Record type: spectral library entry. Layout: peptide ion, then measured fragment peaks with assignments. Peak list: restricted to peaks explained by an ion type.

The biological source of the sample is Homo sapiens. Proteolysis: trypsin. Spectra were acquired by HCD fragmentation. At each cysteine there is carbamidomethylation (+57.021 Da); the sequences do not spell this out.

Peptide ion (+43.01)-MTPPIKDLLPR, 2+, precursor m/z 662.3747
104.053: 100 immonium M
147.058: 53 a1
175.053: 171 b1
175.118: 34 y1
183.149: 69 internal PI-28
211.143: 40 internal PI
258.087: 40 b2-18
272.171: 43 y2
276.100: 74 b2
476.302: 123 y8^2+
498.338: 115 y4
524.827: 1000 y9^2+
551.315: 39 internal PPIKD
566.343: 29 y10-18^2+
575.352: 117 y10^2+
613.365: 56 y5
653.371: 73 prec-18^2+
653.865: 64 prec-17^2+
741.458: 86 y6
854.543: 33 y7
951.595: 272 y8
1048.651: 250 y9
ID confidence: confident

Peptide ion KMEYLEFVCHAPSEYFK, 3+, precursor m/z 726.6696
102.055: 75 immonium E
110.071: 455 immonium H
120.081: 651 immonium F
129.102: 1000 y1-18
130.086: 181 y1-17
133.042: 135 immonium C(cam)
136.075: 289 immonium Y
147.112: 283 y1
260.141: 73 b2
261.089: 84 internal ME
294.180: 177 y2
424.151: 77 internal MEY
457.244: 97 y3
489.733: 96 y8^2+
569.749: 80 y9^2+
570.252: 83 y9^2+ 13C
720.993: 103 prec-17^3+
721.326: 154 prec-17^3+ 13C
770.369: 670 y6
794.368: 130 b6
813.878: 73 y13^2+
814.380: 87 y13^2+ 13C
841.409: 343 y7
861.388: 123 b14^2+
861.884: 149 b14^2+ 13C
941.432: 132 b7
959.931: 131 y15^2+
960.430: 231 y15^2+ 13C
978.465: 213 y8
1025.454: 146 y16^2+
1025.952: 240 y16^2+ 13C
1138.491: 180 y9
1200.537: 103 b9
ID confidence: confident

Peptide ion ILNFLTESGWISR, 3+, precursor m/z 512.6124
120.081: 669 immonium F
158.093: 107 y1-17
159.091: 806 immonium W
173.128: 42 internal IS-28
175.119: 406 y1
197.129: 46 internal LT-18
199.180: 602 a2
201.125: 41 internal IS
203.103: 65 internal TE-28
215.139: 59 internal LT
216.114: 136 internal GW-28
227.175: 349 b2
228.134: 223 internal LN
231.097: 178 internal TE
234.124: 393 internal NF-28
244.107: 200 internal GW
245.126: 48 y2-17
262.119: 243 internal NF
262.151: 704 y2
272.647: 308 y4-17^2+
281.161: 51 y4^2+
331.141: 192 internal SGW
341.219: 344 b3
357.225: 45 y3-18
460.294: 217 a4
471.258: 52 b4-17
488.287: 324 b4
561.313: 603 y4
601.370: 43 b5
618.335: 793 y5
685.398: 55 b6-17
687.362: 56 y6-18
705.368: 1000 y6
816.396: 103 y7-18
834.411: 387 y7
917.439: 132 y8-18
935.457: 282 y8
1031.522: 42 y9-17
1048.536: 108 y9
ID confidence: confident